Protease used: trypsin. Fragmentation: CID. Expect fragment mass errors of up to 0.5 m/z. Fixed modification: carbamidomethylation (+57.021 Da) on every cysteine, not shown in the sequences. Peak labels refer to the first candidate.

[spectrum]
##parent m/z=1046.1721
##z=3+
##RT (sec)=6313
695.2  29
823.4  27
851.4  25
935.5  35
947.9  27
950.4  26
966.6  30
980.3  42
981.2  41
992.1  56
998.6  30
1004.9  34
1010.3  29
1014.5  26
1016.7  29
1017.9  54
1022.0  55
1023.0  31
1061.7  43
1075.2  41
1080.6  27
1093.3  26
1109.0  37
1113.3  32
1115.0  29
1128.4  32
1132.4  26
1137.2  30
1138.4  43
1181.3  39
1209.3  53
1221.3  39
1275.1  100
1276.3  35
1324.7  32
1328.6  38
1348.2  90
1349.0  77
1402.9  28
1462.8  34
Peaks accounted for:
695.2,y6
851.4,y8 +GV
980.3,y9 +E
1093.3,y10 +I
823.4,y14^2+
1080.6,y19^2+
1109.0,y20^2+ +G
1275.1,y23^2+ +DTD
1348.2,y24^2+ +F
1022.0,b18^2+
1221.3,b22^2+
1328.6,b24^2+ +SQ
Candidate: VIDIFDTDGN(deam)GEVDFKEFIEGVSQFSVK picked at isotope +1
Certainty: probable
Molecular formula: C142H211N31O49 | Measured neutral mass: 3135.494 Da (M+1 peak) | Order not fixed by the main ion series: V1-I4, D6-D8, N10-D14, F15-F18, G21-V22, S23-Q24, F25-K28